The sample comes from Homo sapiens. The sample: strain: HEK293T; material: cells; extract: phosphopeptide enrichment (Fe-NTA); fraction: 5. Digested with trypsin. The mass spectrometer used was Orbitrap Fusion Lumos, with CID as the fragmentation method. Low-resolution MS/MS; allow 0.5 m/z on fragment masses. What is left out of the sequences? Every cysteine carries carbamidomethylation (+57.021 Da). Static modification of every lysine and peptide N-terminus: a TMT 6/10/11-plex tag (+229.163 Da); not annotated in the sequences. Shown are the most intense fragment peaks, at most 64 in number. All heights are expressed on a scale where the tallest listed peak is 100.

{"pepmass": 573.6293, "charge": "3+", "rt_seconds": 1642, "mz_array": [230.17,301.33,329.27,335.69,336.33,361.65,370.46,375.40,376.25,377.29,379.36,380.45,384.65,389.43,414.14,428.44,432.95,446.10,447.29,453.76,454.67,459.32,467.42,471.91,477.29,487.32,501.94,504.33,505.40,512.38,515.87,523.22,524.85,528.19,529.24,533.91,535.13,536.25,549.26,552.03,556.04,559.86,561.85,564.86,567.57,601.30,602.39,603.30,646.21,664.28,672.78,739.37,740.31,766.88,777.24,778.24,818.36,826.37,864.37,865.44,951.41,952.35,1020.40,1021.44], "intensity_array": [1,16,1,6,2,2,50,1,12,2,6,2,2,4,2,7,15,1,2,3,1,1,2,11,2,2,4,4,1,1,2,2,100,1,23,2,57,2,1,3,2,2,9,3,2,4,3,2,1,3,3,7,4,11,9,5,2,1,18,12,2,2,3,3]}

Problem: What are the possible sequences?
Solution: YPSSISSS[+79.9663]PQK
How sure: 0.99

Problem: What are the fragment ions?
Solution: 301.33 is y3^2+; 335.69 is y4-H3PO4^2+; 376.25 is y1; 377.29 is y1 isotope; 379.36 is y5-H3PO4^2+; 432.95 is b6^2+; 471.91 is y6^2+; 487.32 is y2-NH3; 504.33 is y2; 505.40 is y2 isotope; 601.30 is y3; 664.28 is b4; 777.24 is b5; 778.24 is b5 isotope; 864.37 is b6; 865.44 is b6 isotope; 951.41 is b7; 1020.40 is b8-H3PO4

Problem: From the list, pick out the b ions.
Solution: b4, b5, b6 and b7.

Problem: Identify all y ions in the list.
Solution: y1, y2, y3 and y6.

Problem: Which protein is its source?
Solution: Ubiquitin-associated protein 2-like (UBAP2L, Q14157), residues 602 to 612.